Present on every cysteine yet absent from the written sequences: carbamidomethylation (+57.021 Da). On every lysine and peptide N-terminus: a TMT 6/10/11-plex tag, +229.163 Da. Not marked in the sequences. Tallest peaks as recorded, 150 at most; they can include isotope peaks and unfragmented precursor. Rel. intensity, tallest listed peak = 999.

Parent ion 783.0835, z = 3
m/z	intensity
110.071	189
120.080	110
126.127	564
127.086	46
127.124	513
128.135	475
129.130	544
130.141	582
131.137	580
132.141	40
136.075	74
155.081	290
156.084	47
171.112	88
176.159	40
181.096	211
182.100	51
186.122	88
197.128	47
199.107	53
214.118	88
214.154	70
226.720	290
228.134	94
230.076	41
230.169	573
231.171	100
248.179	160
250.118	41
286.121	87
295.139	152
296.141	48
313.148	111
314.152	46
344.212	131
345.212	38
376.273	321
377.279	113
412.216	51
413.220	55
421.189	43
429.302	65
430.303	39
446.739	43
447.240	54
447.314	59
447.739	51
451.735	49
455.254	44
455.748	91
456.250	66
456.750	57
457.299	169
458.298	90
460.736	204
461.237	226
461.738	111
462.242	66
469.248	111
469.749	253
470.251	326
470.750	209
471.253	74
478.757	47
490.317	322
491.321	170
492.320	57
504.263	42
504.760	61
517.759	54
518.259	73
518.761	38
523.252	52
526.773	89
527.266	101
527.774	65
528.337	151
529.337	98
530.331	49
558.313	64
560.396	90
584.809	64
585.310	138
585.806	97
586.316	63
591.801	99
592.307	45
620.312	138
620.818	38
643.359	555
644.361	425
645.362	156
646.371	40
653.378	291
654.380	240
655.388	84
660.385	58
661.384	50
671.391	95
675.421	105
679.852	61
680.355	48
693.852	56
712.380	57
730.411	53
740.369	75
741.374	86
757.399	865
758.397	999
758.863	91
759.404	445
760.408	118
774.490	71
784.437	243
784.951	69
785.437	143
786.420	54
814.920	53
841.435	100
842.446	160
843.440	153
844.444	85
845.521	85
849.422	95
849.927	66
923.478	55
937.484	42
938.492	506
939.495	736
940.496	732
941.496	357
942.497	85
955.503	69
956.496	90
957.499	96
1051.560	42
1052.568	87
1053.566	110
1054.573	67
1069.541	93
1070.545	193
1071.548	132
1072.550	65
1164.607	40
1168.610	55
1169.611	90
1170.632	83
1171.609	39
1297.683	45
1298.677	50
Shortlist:
1) NIADNPTNVQLPGMYNK | confident, 99%
Modifications: only the fixed ones
Calculated monoisotopic mass: 2346.2408 Da
Mass error: -5.1 ppm
Intensity explained: 47%
Cleavages seen: 13 of 16
Peptide ends: one end was not made by the enzyme
Peak assignments:
b5: 757.399
reporter: 130.141
reporter: 131.137
cleaved tag: 230.169
reporter: 126.127
b4: 643.359
reporter: 129.130
reporter: 127.124
y6: 938.492
reporter: 128.135
b4 13C: 644.361
y2: 490.317
y1: 376.273
y3: 653.378
y6^2+: 469.749
y3 13C: 654.380
y6-NH3^2+: 461.237
y2 13C: 491.321
b2: 457.299
b4 13C2: 645.362
int NPT-H2O: 295.139
b3: 528.337
b1: 344.212
y1 13C: 377.279
int NPT: 313.148
y6-NH3^2+ 13C: 461.738
y5: 841.435
cleaved tag 13C: 231.171
b3 13C: 529.337
b8: 1069.541
b2 13C: 458.298
int PGM: 286.121
y3 13C2: 655.388
b5-NH3: 740.369
Imm-Y: 136.075
b7: 955.503
y6-NH3^2+ 13C2: 462.242
a2: 429.302
y2 13C2: 492.320
b9: 1168.610
int PTNV: 412.216
b3 13C2: 530.331
int NPT-H2O 13C: 296.141
int NPT 13C: 314.152
int NVQL: 455.254
b7-H2O: 937.484
b4 13C3: 646.371
reporter 13C: 132.141
a2 13C: 430.303
b1 13C: 345.212

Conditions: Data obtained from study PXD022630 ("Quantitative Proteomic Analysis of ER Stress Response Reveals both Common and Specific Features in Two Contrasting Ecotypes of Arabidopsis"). Source organism: Arabidopsis thaliana. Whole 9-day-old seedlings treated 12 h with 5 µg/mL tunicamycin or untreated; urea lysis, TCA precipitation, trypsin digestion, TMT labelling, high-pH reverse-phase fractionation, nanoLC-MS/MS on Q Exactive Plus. The sample: material: whole seedlings. Digest: trypsin. Ions fragmented via HCD.